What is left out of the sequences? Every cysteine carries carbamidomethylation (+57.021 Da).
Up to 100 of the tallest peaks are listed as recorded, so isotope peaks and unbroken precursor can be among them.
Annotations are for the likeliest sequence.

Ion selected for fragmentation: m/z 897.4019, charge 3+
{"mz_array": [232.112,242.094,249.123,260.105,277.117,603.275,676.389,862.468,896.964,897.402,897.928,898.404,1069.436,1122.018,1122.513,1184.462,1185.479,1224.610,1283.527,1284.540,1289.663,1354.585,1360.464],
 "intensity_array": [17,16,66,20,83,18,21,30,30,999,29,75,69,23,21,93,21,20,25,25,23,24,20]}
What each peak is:
  232.112 a2
  242.094 b2-H2O
  249.123 int TF
  260.105 b2
  603.275 b12-H2O²⁺
  897.402 precursor³⁺
  1069.436 y9
  1122.018 y21²⁺
  1122.513 y21²⁺ iso1
  1184.462 y10
  1283.527 y11
  1284.540 y11 iso1
  1354.585 y12
ID: QMSTPADANVHALAVDGTFDDCQAR
How sure: 90%
Chemical formula: C110H172N34O41S2; Precursor error: -0.8 ppm; Intensity explained: 80%; Bond coverage: 6 of 24; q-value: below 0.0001; Protein's organism: Paracoccus denitrificans; Observed mass: 2689.184 Da; Order not shown by the fragments: Q1-M2, S3-T4, P5-L13, G17-R25

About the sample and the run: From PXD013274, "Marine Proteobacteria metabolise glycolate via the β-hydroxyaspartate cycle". Sampled organism(s): Paracoccus denitrificans PD1222. The sample: strain: PD1222; material: cells; time: mid-exponential phase; extract: SDS lysate, tryptic peptides (SP3). Digestion of the proteins employed trypsin. The instrument was Q Exactive.